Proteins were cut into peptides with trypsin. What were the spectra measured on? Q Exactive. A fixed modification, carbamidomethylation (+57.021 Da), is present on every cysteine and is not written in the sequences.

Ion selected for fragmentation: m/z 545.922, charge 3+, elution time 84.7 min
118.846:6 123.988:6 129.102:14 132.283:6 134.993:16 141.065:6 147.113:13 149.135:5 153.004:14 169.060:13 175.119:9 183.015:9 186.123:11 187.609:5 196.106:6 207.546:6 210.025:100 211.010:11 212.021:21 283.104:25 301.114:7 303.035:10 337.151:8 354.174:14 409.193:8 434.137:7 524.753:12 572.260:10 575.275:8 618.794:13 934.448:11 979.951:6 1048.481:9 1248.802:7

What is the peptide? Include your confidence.
1. EGNVSTNSFKYMMK (0.99)

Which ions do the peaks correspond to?
* 283.10 = b3-H2O
* 129.10 = y1-H2O
* 618.79 = y10 2+
* 169.06 = b2-H2O
* 147.11 = y1
* 524.75 = y8 2+
* 934.45 = y7
* 572.26 = y4
* 1048.48 = y8
* 575.28 = y9 2+
* 409.19 = y3
* 301.11 = b3

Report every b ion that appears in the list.
b3.